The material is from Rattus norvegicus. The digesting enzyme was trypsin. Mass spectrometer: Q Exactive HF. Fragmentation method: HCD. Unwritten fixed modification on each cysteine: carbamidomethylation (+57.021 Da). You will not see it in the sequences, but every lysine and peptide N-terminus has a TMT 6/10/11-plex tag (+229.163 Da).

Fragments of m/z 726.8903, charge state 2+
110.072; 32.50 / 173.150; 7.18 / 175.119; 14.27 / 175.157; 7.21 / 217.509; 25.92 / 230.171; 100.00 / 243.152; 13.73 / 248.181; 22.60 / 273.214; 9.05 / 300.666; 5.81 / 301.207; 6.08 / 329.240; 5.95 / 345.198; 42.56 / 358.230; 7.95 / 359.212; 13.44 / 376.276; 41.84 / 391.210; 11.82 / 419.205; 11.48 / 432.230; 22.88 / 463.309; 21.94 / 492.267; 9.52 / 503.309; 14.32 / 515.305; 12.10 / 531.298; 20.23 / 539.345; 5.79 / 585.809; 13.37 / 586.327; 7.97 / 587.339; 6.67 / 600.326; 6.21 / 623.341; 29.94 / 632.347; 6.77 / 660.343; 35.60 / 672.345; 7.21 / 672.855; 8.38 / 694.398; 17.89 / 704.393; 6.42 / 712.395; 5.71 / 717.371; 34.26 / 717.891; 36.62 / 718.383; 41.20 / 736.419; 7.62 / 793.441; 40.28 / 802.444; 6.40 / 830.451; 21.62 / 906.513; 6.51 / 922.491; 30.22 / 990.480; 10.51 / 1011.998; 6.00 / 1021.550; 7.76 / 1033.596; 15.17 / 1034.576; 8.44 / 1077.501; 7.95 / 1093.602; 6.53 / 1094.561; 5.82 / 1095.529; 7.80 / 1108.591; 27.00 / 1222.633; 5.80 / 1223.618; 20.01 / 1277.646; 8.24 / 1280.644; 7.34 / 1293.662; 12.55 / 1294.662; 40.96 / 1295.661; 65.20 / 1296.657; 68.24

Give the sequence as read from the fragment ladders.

Charge 2+ and m/z 726.8903 put the neutral mass of the precursor at 1451.766 Da.

Reading from the C-terminal end, the y series starts at water plus a proton (19.018):
y1 376.276: +357.258 = K(+229.16)
y2 463.309: +87.033 = S
y3 623.341: +160.032 = C(+57.02)
y4 736.419: +113.078 = L/I
y5 793.441: +57.022 = G
y6 922.491: +129.050 = E
y7 1021.550: +99.059 = V
y8 1108.591: +87.041 = S
Between the last y ion and the whole peptide (MH+): 344.18 = D with the terminal +229.16

b ladder as read from the N-terminus, with a proton (1.007) as the base:
b1 345.198: +344.191 = D with the terminal +229.16
b2 432.230: +87.032 = S
b3 531.298: +99.068 = V
b4 660.343: +129.045 = E
b5 717.371: +57.028 = G
b6 830.451: +113.080 = L/I
b7 990.480: +160.029 = C(+57.02)
b8 1077.501: +87.021 = S
MH+ - H2O - last b ion: 357.26 = K(+229.16)

Spectrum assigned to DSVEGICSK (calc. 1451.770 Da). The masses do not tell L from I, so that choice is not read from the ladders.

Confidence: 0.99
Marked peaks: 230.171 whole tag | 345.198 b1 | 376.276 y1 | 432.230 b2 | 463.309 y2 | 503.309 a3 | 531.298 b3 | 623.341 y3 | 632.347 a4 | 660.343 b4 | 717.371 b5 | 717.891 precursor-H2O++ | 718.383 precursor-NH3++ | 736.419 y4 | 793.441 y5 | 830.451 b6 | 922.491 y6 | 990.480 b7 | 1021.550 y7 | 1077.501 b8 | 1108.591 y8